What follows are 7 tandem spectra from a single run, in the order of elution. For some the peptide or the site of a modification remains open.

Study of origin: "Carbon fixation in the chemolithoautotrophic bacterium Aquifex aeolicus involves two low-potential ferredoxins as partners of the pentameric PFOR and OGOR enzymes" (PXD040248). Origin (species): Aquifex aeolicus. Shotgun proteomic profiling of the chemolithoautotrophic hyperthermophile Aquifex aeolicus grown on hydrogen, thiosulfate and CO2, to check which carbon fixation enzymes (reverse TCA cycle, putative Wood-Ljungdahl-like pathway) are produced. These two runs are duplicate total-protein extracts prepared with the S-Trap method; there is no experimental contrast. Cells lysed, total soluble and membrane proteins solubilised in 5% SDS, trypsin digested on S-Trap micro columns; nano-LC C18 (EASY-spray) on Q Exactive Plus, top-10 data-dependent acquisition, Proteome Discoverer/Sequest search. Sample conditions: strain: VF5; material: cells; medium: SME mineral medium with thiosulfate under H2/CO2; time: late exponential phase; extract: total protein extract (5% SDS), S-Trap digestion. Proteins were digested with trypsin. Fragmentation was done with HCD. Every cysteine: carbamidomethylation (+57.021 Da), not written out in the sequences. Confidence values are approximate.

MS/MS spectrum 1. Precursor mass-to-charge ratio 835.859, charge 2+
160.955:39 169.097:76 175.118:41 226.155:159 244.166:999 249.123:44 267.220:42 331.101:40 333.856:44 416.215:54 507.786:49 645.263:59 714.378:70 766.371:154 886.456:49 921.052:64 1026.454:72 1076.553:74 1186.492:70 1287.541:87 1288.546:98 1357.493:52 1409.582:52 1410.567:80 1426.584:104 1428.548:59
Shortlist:
1. APTNTCYSM[+15.9949]VNGDPK (high)
Bond coverage: 6 of 14
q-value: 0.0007
Taxon: Aquifex aeolicus
Fragment ions: [(169.097, "b2"), (226.155, "y2-H2O"), (244.166, "y2"), (416.215, "y4"), (645.263, "b6"), (1026.454, "y9"), (1186.492, "y10"), (1287.541, "y11"), (1288.546, "y11 13C")]

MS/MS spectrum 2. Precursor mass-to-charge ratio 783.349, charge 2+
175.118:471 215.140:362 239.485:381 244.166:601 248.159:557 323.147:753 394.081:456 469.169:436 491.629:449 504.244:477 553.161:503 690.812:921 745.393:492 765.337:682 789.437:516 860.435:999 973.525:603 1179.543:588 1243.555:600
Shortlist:
1. GQHGAFEESM[+15.9949]IDTK (low)
Fragment ions: [(248.159, "y2"), (323.147, "b3"), (690.812, "y12(2+)"), (1243.555, "y11")]

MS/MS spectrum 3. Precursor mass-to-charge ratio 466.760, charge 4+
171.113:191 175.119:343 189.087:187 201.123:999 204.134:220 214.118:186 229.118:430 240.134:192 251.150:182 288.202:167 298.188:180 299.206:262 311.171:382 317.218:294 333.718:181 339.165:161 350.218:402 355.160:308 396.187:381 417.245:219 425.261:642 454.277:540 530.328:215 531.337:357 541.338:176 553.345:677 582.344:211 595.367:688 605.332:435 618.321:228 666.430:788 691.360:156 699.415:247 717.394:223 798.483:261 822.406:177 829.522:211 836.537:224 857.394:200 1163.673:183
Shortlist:
1. VEDTQKPTEGIIVHIGK (very high)
Bond coverage: 8 of 16
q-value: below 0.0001
Taxon: Aquifex aeolicus
Fragment ions: [(201.123, "a2"), (204.134, "y2"), (229.118, "b2"), (299.206, "y3-H2O"), (317.218, "y3"), (333.718, "y6(2+)"), (350.218, "internal IVH"), (454.277, "y4"), (553.345, "y5"), (582.344, "y11(2+)"), (666.430, "y6"), (836.537, "y8"), (1163.673, "y11")]

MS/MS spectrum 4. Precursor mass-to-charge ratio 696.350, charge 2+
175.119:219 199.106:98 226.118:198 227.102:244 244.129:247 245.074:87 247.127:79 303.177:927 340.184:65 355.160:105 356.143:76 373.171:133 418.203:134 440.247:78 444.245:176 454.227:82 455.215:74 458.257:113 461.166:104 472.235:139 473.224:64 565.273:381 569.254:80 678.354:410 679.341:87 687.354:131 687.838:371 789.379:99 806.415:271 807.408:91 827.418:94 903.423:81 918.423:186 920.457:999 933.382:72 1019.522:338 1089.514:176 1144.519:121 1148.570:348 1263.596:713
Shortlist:
1. KDEVNQLFDGAR (very high)
Bond coverage: 10 of 11
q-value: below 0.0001
Taxon: Aquifex aeolicus
Fragment ions: [(175.119, "y1"), (226.118, "b2-H2O"), (227.102, "b2-NH3"), (244.129, "b2"), (245.074, "internal DE"), (303.177, "y3"), (355.160, "b3-H2O"), (356.143, "b3-NH3"), (373.171, "b3"), (418.203, "y4"), (444.245, "a4"), (454.227, "b4-H2O"), (455.215, "b4-NH3"), (472.235, "b4"), (565.273, "y5"), (569.254, "b5-NH3"), (678.354, "y6"), (687.838, "p-NH3(2+)"), (789.379, "y7-NH3"), (806.415, "y7"), (827.418, "b7"), (903.423, "y8-NH3"), (920.457, "y8"), (1019.522, "y9"), (1089.514, "b9"), (1148.570, "y10"), (1263.596, "y11")]
Another precursor seems to contribute: KDITPTDM[+15.9949]PELD (2+, m/z 695.83): y2 247.127, b4 458.257, y4 473.224, b8 918.423, y8 933.382, b10 1144.519

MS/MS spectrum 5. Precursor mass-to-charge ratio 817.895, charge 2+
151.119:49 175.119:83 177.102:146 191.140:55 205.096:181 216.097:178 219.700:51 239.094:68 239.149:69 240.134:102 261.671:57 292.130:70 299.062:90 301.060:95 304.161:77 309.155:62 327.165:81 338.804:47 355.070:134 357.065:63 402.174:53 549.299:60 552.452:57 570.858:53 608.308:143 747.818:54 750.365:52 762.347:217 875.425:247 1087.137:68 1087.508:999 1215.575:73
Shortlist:
1. GFSQKPDIPTMEER (very high)
Bond coverage: 8 of 13
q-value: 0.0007
Taxon: Aquifex aeolicus
Fragment ions: [(175.119, "y1"), (177.102, "a2"), (205.096, "b2"), (216.097, "internal SQ"), (292.130, "b3"), (304.161, "y2"), (402.174, "b4-H2O"), (608.308, "y10(2+)"), (762.347, "y6"), (875.425, "y7"), (1087.508, "y9")]

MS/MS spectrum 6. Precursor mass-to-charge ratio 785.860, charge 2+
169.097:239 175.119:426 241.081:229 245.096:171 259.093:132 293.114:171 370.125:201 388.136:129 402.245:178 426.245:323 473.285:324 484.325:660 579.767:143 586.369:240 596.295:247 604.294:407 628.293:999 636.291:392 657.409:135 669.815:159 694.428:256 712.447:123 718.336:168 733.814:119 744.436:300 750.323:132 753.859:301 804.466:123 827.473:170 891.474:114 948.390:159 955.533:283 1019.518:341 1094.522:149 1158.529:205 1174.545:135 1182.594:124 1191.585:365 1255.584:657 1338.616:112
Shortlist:
1. APM[+15.9949]PPIDM[+15.9949]EMPPGR (low)
2. APM[+15.9949]PPIDMEM[+15.9949]PPGR (low)
These differ only in where the modification sits.
Taxon: Aquifex aeolicus
Fragment ions (best match): [(169.097, "b2"), (175.119, "y1"), (426.245, "y4"), (579.767, "y10(2+)"), (596.295, "y11-CH4SO(2+)"), (628.293, "y11(2+)"), (753.859, "p-CH4SO(2+)"), (948.390, "y8"), (1094.522, "y10-CH4SO"), (1158.529, "y10"), (1191.585, "y11-CH4SO"), (1255.584, "y11"), (1338.616, "y12-CH4SO")]

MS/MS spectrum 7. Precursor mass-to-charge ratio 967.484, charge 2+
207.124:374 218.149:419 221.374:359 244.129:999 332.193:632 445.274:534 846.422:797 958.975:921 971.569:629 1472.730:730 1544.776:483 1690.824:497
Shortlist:
1. SGVFANEEEIRQELNAK (high)
Bond coverage: 6 of 16
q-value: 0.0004
Taxon: Aquifex aeolicus
Fragment ions: [(218.149, "y2"), (244.129, "b3"), (332.193, "y3"), (445.274, "y4"), (958.975, "p-NH3(2+)"), (971.569, "y8"), (1472.730, "y12"), (1690.824, "y14")]